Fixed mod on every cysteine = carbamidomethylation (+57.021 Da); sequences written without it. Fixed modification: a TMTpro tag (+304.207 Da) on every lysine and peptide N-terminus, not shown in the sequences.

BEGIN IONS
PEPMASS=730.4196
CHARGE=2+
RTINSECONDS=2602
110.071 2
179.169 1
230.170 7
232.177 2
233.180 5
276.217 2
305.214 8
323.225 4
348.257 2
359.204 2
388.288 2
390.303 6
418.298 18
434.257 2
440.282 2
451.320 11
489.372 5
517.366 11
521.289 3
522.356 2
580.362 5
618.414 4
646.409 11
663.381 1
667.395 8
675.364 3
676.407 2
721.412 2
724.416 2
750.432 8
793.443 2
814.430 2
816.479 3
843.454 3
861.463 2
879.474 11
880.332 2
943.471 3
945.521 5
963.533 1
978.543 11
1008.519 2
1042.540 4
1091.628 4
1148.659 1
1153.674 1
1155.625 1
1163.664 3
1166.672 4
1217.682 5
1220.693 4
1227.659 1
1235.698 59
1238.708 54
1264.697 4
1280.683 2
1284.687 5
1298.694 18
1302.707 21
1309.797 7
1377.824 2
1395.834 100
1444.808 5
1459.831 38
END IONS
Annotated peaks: y1 +K (451.320), y2 +E (580.362), y3 +S (667.395), y4 +M(ox) (814.430), y5 +E (943.471), y6 +V (1042.540), b1 +L (418.298), b2 +V (517.366), b3 +E (646.409), b4 +M(ox) (793.443), y4-CH4SO (750.432), y5-CH4SO (879.474), y6-CH4SO (978.543), b5-CH4SO (816.479), b6-CH4SO (945.521), a1 (390.303), a2 (489.372), a3 (618.414), p-H2O 2+ (721.412), p (1459.831), whole tag (305.214)
Putative peptide: LVEM(ox)SEK
P(correct): 99%
Calculated mass: 1458.8249 Da
Precursor mass error: -0.2 ppm
Explained intensity: 33%
Bond coverage: 6 of 6
Observed mass: 1458.825 Da
Stretches of unproven order: none

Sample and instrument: The analysed material came from Rattus norvegicus. Peptides were produced with trypsin as the protease. Tandem mass spectra were obtained on Q Exactive HF.